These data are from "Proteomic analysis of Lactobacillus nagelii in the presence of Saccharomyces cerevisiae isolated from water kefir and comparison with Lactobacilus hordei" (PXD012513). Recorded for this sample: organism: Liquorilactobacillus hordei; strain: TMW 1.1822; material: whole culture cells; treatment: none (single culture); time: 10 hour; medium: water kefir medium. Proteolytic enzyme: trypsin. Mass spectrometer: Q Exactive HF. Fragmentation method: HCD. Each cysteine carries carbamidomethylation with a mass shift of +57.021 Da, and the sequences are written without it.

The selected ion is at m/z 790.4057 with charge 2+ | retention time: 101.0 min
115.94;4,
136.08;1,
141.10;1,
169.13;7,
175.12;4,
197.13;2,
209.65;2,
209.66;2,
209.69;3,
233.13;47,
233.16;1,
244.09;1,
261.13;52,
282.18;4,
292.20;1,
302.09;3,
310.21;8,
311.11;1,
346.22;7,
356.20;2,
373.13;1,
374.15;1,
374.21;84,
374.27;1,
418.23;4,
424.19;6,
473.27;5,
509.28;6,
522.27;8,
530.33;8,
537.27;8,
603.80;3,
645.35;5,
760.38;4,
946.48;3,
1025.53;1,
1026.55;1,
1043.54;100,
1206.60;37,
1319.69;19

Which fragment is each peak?
| m/z | ion |
|---|---|
| 175.12 | y1 +R |
| 530.33 | y4 +LLE |
| 645.35 | y5 +D |
| 760.38 | y6 +D |
| 946.48 | y8 +SV |
| 1043.54 | y9 +P |
| 522.27 | y9 2+ |
| 1206.60 | y10 +Y |
| 603.80 | y10 2+ |
| 1319.69 | y11 +L |
| 261.13 | b2 +M(+15.99)I |
| 374.21 | b3 +L |
| 537.27 | b4 +Y |
| 1025.53 | y9-H2O |
| 197.13 | b2-CH4SO |
| 310.21 | b3-CH4SO |
| 356.20 | b3-H2O |
| 473.27 | b4-CH4SO |
| 233.13 | a2 |
| 346.22 | a3 |
| 509.28 | a4 |
| 136.08 | imm(Y) |

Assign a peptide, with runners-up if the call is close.
  M(+15.99)ILYPSVDDLLER (almost certain, 99%)

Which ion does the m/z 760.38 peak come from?
The peak at m/z 760.38 comes from y6, that is, the last 6 residues (DDLLER), charge 1+.

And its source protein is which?
DNA-directed RNA polymerase subunit omega (rpoZ, A0A3Q8CM67, Liquorilactobacillus hordei), residues 1 to 13.

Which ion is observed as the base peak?
The peak at m/z 1043.54 comes from y9, that is, the last 9 residues (PSVDDLLER), charge 1+.